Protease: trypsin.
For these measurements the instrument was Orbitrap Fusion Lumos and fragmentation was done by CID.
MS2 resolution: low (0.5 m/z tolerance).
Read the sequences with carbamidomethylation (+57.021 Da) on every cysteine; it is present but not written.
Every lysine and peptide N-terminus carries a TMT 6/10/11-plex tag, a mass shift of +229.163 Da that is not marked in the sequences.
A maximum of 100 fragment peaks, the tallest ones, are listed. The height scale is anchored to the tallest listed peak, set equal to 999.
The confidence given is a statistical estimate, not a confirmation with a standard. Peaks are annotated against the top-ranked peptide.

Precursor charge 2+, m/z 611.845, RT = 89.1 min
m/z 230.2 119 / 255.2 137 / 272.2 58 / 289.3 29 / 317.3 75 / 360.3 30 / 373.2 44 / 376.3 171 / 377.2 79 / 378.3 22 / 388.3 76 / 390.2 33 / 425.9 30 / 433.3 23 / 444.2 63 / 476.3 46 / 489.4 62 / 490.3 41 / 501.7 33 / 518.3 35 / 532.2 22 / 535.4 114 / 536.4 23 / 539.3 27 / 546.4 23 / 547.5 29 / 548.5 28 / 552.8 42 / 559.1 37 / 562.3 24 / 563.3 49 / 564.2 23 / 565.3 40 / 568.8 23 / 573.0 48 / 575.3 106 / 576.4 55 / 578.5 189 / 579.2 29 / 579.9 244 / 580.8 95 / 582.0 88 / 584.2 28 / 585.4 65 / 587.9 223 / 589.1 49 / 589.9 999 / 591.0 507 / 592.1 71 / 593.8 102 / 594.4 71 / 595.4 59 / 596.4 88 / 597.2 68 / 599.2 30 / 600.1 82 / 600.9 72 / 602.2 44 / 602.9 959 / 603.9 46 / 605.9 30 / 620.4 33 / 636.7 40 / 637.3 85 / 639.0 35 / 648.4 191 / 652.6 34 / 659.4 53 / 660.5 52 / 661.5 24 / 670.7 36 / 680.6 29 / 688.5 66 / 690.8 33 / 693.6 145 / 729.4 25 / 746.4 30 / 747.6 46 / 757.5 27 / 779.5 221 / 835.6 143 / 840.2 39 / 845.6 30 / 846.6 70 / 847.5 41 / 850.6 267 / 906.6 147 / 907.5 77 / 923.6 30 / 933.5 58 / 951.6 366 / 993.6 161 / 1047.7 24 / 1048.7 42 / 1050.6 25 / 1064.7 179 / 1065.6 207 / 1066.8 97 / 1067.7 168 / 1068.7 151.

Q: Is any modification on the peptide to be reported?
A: No modification to report.

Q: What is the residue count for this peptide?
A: Its length is 9 residues.

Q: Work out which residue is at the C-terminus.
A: The residue is arginine (R).

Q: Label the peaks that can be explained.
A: y2-17 255.2 | y2 272.2 | a1 289.3 | b1 317.3 | a2 360.3 | y3 373.2 | b2 388.3 | b3 535.4 | b3 13C 536.4 | y5 575.3 | precursor-18^2+ 602.9 | b4 648.4 | y6 688.5 | b5 779.5 | y7 835.6 | b6 850.6 | y8 906.6 | y8 13C 907.5 | b7-18 933.5 | b7 951.6 | b8 1048.7

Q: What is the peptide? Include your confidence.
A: SAFLMATPR
Match confidence: very high

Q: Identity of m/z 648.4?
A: The peak at m/z 648.4 is b4: the first 4 residues (SAFL), charge 1+.